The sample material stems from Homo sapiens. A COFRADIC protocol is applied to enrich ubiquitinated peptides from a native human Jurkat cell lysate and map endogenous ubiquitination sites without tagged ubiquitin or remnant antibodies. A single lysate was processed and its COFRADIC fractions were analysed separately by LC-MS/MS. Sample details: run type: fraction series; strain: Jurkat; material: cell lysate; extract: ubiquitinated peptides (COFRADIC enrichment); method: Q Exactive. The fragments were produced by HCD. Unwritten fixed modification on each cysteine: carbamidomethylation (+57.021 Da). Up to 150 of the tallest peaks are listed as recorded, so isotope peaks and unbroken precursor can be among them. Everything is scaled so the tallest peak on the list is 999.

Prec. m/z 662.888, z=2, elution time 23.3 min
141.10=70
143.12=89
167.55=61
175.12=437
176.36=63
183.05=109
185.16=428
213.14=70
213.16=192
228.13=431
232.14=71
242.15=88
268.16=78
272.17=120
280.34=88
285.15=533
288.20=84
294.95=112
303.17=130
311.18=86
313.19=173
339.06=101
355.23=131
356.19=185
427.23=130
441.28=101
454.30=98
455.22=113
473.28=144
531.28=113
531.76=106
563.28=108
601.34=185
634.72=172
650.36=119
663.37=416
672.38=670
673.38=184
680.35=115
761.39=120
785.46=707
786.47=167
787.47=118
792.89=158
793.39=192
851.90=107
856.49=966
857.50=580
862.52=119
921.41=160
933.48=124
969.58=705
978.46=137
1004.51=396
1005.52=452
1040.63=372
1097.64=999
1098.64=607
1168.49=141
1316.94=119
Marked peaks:
1097.64 y11
856.49 y8
785.46 y7
969.58 y9
672.38 y6
1098.64 y11 iso1
857.50 y8 iso1
285.15 b3
175.12 y1
228.13 b2
1040.63 y10
356.19 b4
601.34 y5
673.38 y6 iso1
313.19 int. LAQ
473.28 y4
427.23 int. QAVQ
303.17 y2
242.15 int. GAL
Best candidate: (+42.01)-GKGALALAQAVQR (0.99)
Explained intensity: 58%; Residues the ladder does not order: G1-K2, A10-V11